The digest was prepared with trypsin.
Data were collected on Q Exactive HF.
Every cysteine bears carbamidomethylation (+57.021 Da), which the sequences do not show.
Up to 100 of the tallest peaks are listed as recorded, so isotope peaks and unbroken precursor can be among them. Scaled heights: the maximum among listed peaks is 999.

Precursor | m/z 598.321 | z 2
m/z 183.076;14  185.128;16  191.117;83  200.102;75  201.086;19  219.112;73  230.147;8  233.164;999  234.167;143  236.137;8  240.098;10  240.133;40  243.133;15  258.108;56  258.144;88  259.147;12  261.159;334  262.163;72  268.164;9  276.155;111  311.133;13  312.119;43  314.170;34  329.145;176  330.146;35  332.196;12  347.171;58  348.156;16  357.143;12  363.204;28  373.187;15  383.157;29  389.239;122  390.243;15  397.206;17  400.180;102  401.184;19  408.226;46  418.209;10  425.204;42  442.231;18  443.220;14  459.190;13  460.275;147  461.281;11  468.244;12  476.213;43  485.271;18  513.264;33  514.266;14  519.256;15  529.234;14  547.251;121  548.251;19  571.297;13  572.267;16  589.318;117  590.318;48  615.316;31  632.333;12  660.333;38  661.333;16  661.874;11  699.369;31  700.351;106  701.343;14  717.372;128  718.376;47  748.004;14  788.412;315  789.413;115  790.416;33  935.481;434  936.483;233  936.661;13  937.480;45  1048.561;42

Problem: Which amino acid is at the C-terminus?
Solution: Lysine, written K.

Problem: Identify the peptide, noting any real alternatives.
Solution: {"FLFAQEAIEK": 0.99}

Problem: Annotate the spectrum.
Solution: 183.076 -> int EA-H2O; 185.128 -> int AI; 191.117 -> int FA-CO; 200.102 -> int AQ; 201.086 -> int EA; 219.112 -> int FA; 233.164 -> a(2); 234.167 -> a(2) isotope; 240.098 -> int QE-H2O; 243.133 -> int IE; 258.108 -> int QE; 258.144 -> y(2)-H2O; 259.147 -> y(2)-H2O isotope; 261.159 -> b(2); 262.163 -> b(2) isotope; 276.155 -> y(2); 311.133 -> int AQE-H2O; 314.170 -> int EAI; 329.145 -> int AQE; 330.146 -> int AQE isotope; 332.196 -> int LFA; 347.171 -> int FAQ; 389.239 -> y(3); 390.243 -> y(3) isotope; 400.180 -> int AQEA; 401.184 -> int AQEA isotope; 408.226 -> b(3); 442.231 -> int QEAI; 460.275 -> y(4); 461.281 -> y(4) isotope; 468.244 -> y(8)++; 476.213 -> int FAQE; 589.318 -> y(5); 590.318 -> y(5) isotope; 699.369 -> y(6)-H2O; 700.351 -> y(6)-NH3; 717.372 -> y(6); 718.376 -> y(6) isotope; 788.412 -> y(7); 789.413 -> y(7) isotope; 790.416 -> y(7) 2nd isotope; 935.481 -> y(8); 936.483 -> y(8) isotope; 937.480 -> y(8) 2nd isotope; 1048.561 -> y(9)

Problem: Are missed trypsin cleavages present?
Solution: No, none.

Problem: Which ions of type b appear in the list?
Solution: b2 and b3.

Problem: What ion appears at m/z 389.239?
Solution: The peak at m/z 389.239 is y(3): the last 3 residues (IEK), charge 1+.